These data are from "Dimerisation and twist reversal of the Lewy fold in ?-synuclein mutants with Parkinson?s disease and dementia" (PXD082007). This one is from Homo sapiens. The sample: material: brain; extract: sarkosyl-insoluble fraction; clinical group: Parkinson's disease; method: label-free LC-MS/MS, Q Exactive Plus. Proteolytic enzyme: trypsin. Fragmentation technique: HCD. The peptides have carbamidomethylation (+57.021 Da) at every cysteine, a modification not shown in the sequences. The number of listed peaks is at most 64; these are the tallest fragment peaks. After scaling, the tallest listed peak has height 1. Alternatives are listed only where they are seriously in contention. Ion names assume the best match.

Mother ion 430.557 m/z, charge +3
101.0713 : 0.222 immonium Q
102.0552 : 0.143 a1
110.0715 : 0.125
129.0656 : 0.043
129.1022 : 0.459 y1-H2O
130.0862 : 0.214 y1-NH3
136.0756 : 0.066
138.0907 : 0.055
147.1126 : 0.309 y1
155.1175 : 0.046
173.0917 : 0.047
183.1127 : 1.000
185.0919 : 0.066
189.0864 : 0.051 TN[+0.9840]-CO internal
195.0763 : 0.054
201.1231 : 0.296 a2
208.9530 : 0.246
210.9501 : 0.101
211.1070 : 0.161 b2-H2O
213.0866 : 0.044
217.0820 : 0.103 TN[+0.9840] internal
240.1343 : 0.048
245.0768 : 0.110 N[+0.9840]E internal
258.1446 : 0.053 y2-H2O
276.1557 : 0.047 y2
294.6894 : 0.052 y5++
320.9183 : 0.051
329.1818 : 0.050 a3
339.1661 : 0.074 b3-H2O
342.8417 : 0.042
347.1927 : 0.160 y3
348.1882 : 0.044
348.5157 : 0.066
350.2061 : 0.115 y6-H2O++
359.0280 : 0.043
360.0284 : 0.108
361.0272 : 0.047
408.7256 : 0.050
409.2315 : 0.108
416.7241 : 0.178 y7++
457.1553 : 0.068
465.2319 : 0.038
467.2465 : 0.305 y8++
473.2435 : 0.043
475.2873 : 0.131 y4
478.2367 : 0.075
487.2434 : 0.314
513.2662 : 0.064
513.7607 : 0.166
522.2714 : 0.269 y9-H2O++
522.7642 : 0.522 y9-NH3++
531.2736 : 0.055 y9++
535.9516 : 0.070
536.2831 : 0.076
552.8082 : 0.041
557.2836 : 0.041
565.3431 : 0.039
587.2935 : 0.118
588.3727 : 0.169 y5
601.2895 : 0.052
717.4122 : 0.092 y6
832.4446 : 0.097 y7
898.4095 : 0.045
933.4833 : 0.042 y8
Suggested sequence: EVQTN[+0.9840]ELKAEK
Reliability: 99%
Lower-ranked matches: nothing close
PTMs: deamidation on N5
Elemental formula: C54H92N14O22
Monoisotopic mass: 1288.6511 Da
Explained intensity: 54%
Backbone bonds with an ion: 9 of 10
Protein: Band 4.1-like protein 2 (EPB41L2, O43491)
Taxon: Homo sapiens
Measured neutral mass: 1288.649 Da